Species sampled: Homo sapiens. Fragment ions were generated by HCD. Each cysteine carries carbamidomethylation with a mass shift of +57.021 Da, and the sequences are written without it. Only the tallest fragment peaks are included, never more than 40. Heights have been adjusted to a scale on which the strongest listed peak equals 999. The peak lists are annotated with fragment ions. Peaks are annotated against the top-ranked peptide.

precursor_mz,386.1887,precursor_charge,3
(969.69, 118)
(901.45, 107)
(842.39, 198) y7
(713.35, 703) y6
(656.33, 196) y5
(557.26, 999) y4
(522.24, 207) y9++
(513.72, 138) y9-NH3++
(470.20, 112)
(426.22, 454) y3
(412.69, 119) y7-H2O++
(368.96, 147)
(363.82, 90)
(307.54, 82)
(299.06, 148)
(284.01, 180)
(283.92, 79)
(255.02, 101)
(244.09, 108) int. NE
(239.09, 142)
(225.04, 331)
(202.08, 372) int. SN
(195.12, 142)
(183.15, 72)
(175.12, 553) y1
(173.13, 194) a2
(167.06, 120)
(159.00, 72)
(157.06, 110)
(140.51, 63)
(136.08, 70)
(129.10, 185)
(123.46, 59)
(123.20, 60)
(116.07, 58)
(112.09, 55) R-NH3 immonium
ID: LSNEGVMNHR (confidence 99%)
Calculated mass: 1155.5455 Da
Bonds covered: 7 of 9
Order taken from the database: S2-N3, N8-H9